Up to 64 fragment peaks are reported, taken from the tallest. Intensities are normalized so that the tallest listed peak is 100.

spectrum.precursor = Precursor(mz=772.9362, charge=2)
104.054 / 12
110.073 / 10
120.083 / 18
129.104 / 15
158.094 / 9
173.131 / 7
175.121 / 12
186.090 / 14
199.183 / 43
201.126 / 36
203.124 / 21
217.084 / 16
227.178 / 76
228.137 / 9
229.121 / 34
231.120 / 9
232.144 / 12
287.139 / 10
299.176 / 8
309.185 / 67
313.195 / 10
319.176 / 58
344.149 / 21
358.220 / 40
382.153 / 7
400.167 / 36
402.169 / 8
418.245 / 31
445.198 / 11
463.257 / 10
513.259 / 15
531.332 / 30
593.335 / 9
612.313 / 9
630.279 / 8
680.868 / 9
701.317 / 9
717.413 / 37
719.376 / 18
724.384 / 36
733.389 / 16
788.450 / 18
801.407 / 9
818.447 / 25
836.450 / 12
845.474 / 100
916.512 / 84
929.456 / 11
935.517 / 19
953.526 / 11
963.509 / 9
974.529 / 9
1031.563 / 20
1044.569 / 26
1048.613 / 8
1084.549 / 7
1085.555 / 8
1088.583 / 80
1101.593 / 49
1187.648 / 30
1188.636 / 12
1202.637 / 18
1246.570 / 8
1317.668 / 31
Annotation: 463.26 = y4 | 719.38 = y7 | 818.45 = y8 | 974.53 = y10 | 1031.56 = y11 | 1088.58 = y12 | 1187.65 = y13 | 227.18 = b2 | 358.22 = b3 | 129.10 = y1-18 | 199.18 = a2 | 104.05 = immonium M
Possible peptides:
#1 LIMVGGGVVNAATSQK | very high
Elemental formula: C66H117N19O21S
Error: +12.1 ppm
Share of listed intensity explained: 26%
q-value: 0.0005
Protein match: ABC transporter permease/substrate binding protein (KIJ07_03280, A0ABS7V255)
Order not shown by the fragments: G7-V8, N10-A12, T13-K16

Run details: Sample conditions: material: bacterial cells; medium: meat simulation medium; time: exponential growth phase. Proteolytic enzyme: trypsin. The mass spectrometer used was Q Exactive HF-X, with HCD as the fragmentation method.